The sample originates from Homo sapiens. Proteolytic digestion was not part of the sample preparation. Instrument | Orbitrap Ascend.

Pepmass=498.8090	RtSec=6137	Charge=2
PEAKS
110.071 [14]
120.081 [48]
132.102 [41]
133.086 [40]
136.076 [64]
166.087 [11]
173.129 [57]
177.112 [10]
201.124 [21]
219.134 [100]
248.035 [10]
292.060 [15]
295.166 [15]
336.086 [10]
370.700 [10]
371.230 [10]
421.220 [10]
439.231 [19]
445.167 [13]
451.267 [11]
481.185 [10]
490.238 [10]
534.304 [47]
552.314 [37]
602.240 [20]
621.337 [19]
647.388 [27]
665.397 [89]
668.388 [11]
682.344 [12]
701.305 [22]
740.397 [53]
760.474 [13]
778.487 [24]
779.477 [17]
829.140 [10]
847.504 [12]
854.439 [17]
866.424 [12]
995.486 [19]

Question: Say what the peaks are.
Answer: 132.102 [y1] | 219.134 [y2] | 439.231 [b4] | 552.314 [b5] | 665.397 [b6] | 778.487 [b7] | 201.124 [y2-H2O] | 421.220 [b4-H2O] | 534.304 [b5-H2O] | 647.388 [b6-H2O] | 760.474 [b7-H2O] | 847.504 [b8-H2O] | 451.267 [internal LHSI] | 110.071 [imm. H]

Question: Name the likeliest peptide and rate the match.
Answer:
1) TLHSIIISL	99%

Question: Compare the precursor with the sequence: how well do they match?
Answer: The error is +1.9 ppm, given a calculated m/z of 498.8080.

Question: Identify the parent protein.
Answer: Protein fem-1 homolog B (FEM1B, Q9UK73), residues 551 to 559.